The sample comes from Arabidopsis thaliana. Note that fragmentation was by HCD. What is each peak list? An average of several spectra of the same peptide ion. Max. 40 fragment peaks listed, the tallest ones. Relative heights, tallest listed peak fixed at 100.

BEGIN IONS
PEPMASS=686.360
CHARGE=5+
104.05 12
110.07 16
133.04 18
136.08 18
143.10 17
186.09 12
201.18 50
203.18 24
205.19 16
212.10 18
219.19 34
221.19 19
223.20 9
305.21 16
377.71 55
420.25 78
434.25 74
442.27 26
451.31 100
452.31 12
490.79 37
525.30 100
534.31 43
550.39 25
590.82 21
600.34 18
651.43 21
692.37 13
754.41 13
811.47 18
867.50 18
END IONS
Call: [+304.2054]-HTGPGILSMANAGPNTNGSQFFIC[+57.0215]TVK[+304.2054], probability 90%
Modified residues: an iTRAQ 8-plex tag on the N-terminus, carbamidomethylation on C24 and an iTRAQ 8-plex tag on K27; Molecular formula: C136[13C]14H239N41[15N]2O44S2; Intensity explained: 72%; Species: Arabidopsis thaliana; Residues the ladder does not order: T2-G3, P4-G5, M9-N11, A12-I23
Ions assigned: 104.05 immonium M, 110.07 immonium H, 133.04 immonium C(cam), 186.09 internal-AN, 212.10 internal-PN, 305.21 intact tag, 377.71 b5++, 434.25 b6++, 442.27 b1, 451.31 y1, 452.31 y1 isotope, 490.79 b7++, 525.30 b2-H2O, 534.31 b8++, 550.39 y2, 590.82 b9-H2O++, 600.34 b3, 651.43 y3, 692.37 b11++, 754.41 b5, 811.47 y4, 867.50 b6